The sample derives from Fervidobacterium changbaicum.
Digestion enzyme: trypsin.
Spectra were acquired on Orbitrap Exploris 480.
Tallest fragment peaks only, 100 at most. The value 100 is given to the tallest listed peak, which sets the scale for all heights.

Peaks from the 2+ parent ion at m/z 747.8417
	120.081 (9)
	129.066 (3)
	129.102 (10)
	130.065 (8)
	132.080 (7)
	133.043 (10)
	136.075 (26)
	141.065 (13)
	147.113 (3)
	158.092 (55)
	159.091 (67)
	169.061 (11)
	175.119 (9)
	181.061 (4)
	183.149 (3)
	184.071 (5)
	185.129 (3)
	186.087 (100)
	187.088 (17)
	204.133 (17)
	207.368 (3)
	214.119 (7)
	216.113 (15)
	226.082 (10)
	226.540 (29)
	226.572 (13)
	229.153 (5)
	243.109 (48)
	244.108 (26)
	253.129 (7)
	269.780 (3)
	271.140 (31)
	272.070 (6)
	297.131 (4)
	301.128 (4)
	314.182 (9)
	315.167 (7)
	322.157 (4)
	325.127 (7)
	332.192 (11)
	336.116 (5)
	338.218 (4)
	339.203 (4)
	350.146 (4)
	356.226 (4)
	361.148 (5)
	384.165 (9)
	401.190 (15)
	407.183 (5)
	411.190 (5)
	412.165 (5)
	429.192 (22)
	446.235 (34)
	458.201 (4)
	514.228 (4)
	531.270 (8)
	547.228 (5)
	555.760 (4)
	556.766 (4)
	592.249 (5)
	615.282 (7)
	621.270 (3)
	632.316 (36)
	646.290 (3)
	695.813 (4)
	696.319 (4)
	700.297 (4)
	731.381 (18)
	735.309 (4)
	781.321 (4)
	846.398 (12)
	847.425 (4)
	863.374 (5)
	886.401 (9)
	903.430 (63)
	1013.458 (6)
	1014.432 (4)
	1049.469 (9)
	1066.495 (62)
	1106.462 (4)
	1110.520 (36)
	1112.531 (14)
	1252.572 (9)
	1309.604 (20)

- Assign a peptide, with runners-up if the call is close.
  {"NAGWYGDVWNQGK": 0.99}

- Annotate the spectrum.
  129.066: int AG | 129.102: y1-H2O | 136.075: Y immonium | 147.113: y1 | 158.092: a2 | 159.091: W immonium | 169.061: b2-NH3 | 186.087: b2 | 204.133: y2 | 216.113: int GW-CO | 226.082: b3-NH3 | 243.109: b3 | 244.108: int GW | 301.128: int WN | 314.182: y3-H2O | 315.167: y3-NH3 | 332.192: y3 | 336.116: int YGD | 401.190: a4 | 412.165: b4-NH3 | 429.192: b4 | 446.235: y4 | 458.201: int GDVW | 592.249: b5 | 615.282: y5-NH3 | 632.316: y5 | 646.290: y11-H2O++ | 731.381: y6 | 863.374: b8 | 886.401: y8-NH3 | 903.430: y8 | 1049.469: y9-NH3 | 1066.495: y9 | 1252.572: y10 | 1309.604: y11

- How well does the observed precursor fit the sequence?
  The calculated m/z is 747.8417, so the error is 0.0 ppm.